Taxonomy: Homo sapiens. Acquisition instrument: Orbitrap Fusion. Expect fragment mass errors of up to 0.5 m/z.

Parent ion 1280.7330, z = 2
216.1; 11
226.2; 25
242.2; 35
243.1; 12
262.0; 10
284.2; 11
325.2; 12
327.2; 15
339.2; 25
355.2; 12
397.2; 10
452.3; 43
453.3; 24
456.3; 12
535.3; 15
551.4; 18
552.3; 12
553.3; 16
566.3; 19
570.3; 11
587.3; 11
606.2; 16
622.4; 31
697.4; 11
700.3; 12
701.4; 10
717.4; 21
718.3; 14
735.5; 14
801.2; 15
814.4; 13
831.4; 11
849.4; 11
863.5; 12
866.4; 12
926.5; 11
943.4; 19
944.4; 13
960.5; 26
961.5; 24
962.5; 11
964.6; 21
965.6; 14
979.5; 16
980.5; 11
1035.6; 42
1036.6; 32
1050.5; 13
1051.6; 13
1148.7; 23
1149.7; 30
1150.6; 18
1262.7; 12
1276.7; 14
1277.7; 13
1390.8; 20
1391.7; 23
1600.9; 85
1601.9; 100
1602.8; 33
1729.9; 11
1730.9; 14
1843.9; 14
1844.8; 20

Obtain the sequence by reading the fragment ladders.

With m/z 1280.7330 and charge 2+, the precursor has a neutral mass of 2559.451 Da.

From a start of water plus a proton (19.018), the y ions read from the C-terminal end:
y ion 226.2: +207.2 = a gap, left open
y ion 339.2: +113.0 = L/I
y ion 452.3: +113.1 = L/I
y ion 551.4: +99.1 = V
y ion 622.4: +71.0 = A
y ion 735.5: +113.1 = L/I
y ion 863.5: +128.0 = K/Q
y ion 964.6: +101.1 = T
y ion 1035.6: +71.0 = A
y ion 1148.7: +113.1 = L/I
y ion 1276.7: +128.0 = K/Q
y ion 1390.8: +114.1 = N
y ion 1600.9: +210.1 = possibly L/I + P (order not shown)
y ion 1729.9: +129.0 = E
Spacing between the final y ion and MH+: 830.6 = a gap, left open

b-ion ladder, read starting at the N-terminus, from a single proton (1.007):
b ion 242.2: +241.2 = possibly K/Q + L/I (order not shown)
b ion 355.2: +113.0 = L/I
b ion 456.3: +101.1 = T
b ion 570.3: +114.0 = N
b ion 717.4: +147.1 = F
b ion 831.4: +114.0 = N
b ion 960.5: +129.1 = E

Sequence with mass gaps: [gap 241.2]LTNFNE[gap 210.1]N(K/Q)LAT(K/Q)LAVLL[gap 207.2]. L stands for leucine or isoleucine, which have the same mass.

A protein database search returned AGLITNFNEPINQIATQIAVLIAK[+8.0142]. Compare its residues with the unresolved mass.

Gap 241.2 -> AGL (241.143)
Gap 210.1 -> PI (210.137)
Gap 207.2 -> AK[+8.0142] (207.146)
The whole peptide comes to 2559.452 Da, against 2559.451 measured.

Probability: 0.99
Peaks accounted for:
226.2  y2
339.2  y3
452.3  y4
551.4  y5
622.4  y6
735.5  y7
863.5  y8
964.6  y9
1035.6  y10
1148.7  y11
1276.7  y12
1390.8  y13
1600.9  y15
801.2  y15++
1729.9  y16
242.2  b3
355.2  b4
456.3  b5
570.3  b6
717.4  b7
831.4  b8
960.5  b9
553.3  b6-NH3
700.3  b7-NH3
814.4  b8-NH3
943.4  b9-NH3
327.2  a4
944.4  b9-NH3 iso1
965.6  y9 iso1
1036.6  y10 iso1
1277.7  y12 iso1
1601.9  y15 iso1
1730.9  y16 iso1